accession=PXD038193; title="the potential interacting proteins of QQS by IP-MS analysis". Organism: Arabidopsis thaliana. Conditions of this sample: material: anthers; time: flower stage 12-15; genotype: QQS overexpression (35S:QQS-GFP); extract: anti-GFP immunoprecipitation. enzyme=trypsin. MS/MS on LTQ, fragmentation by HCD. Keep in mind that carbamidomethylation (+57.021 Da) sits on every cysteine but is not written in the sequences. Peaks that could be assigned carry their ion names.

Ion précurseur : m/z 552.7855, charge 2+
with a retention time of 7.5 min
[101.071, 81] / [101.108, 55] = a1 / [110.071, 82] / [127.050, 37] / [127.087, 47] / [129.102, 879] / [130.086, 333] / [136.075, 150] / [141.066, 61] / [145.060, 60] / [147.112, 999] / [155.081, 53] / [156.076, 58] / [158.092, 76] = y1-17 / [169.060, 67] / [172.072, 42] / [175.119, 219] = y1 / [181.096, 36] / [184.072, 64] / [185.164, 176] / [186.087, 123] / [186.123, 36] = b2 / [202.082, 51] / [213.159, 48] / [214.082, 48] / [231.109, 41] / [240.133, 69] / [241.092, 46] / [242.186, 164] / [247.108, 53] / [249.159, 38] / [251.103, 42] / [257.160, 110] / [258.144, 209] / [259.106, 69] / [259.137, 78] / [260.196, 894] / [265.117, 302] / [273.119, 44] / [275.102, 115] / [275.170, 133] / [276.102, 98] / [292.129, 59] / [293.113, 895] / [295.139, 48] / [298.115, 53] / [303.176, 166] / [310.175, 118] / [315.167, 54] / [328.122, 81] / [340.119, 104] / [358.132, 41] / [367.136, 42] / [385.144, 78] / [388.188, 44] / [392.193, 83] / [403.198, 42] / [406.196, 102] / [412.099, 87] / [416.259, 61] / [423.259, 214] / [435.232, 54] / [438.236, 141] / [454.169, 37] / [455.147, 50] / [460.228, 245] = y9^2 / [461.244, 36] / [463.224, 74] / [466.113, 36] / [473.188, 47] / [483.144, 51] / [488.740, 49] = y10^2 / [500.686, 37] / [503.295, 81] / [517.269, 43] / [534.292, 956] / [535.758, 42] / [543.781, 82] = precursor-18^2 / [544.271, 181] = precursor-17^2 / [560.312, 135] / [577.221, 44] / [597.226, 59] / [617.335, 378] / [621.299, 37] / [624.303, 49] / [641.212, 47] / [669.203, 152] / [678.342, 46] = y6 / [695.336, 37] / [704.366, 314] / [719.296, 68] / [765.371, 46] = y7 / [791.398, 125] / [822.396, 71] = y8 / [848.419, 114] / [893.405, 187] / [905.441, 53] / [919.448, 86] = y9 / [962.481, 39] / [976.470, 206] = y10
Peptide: KGPGSSEISSR - 0.90
Mods: none
Molecular formula: C44H77N15O18
Calculated mass: 1103.5571 Da
Error: -0.6 ppm